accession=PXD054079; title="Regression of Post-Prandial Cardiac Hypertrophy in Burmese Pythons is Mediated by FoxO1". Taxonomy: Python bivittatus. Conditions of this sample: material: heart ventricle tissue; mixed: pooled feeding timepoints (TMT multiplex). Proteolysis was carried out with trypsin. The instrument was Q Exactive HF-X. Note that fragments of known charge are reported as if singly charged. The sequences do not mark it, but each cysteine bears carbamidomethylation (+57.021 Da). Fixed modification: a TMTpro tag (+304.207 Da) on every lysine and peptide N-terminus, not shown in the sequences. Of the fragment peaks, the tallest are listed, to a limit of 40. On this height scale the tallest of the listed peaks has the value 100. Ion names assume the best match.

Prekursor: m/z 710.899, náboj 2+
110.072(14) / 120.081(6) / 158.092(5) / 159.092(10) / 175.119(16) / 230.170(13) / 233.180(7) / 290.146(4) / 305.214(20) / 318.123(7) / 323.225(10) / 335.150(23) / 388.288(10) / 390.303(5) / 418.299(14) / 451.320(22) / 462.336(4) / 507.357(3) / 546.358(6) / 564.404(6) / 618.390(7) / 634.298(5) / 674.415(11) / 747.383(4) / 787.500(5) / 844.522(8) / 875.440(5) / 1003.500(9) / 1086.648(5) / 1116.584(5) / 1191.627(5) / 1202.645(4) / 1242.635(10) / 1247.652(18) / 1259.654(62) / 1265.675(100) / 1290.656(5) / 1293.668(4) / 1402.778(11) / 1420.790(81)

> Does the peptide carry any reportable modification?
No, there is none to report.

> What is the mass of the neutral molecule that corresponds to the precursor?
Using (m/z − 1.00728) × 2, the mass is 1419.783 Da.

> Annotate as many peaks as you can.
175.119 [y1 +R]; 335.150 [y2 +C]; 634.298 [y5 +GLE]; 747.383 [y6 +L]; 875.440 [y7 +Q]; 1003.500 [y8 +Q]; 418.299 [b1 +L]; 546.358 [b2 +Q]; 674.415 [b3 +Q]; 787.500 [b4 +L]; 844.522 [b5 +G]; 1086.648 [b7 +LE]; 158.092 [y1-NH3]; 318.123 [y2-NH3]; 390.303 [a1]; 1420.790 [prec]; 305.214 [whole tag]

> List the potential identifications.
LQQLGLECR [0.99]

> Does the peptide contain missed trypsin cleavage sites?
None.

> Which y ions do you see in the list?
y1, y2, y5, y6, y7 and y8.